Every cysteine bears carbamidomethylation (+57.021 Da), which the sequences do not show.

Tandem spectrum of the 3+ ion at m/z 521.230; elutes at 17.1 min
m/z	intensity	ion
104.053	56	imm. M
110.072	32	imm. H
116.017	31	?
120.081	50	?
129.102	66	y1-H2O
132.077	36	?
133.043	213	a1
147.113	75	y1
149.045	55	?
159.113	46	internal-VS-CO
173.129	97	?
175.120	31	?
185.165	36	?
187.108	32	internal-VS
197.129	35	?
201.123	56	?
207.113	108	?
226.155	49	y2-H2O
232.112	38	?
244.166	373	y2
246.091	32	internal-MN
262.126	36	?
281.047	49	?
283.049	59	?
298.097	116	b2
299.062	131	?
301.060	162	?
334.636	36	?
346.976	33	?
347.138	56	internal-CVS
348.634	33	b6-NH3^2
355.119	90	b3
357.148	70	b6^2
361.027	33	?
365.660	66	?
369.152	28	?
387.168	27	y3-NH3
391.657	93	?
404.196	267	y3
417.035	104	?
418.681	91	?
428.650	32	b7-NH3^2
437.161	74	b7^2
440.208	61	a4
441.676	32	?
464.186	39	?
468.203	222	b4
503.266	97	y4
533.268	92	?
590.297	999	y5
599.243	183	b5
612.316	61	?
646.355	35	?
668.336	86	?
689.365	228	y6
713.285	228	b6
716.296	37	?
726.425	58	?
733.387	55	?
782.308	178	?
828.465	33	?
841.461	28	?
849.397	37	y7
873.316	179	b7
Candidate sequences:
  CHGIMNCVSVCPK	secure
Molecular formula: C62H104N20O19S4 | Calculated mass: 1560.6669 Da | Bonds covered: 11 of 12 | Precursor neutral mass: 1560.668 Da

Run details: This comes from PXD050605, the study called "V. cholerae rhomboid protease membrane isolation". Biological source: Vibrio cholerae O1 biovar El Tor str. N16961. The sample: strain: N16961; material: membrane fraction; fraction: gel band 10. The protein sample was treated with trypsin for digestion. Instrument | Orbitrap Fusion Lumos.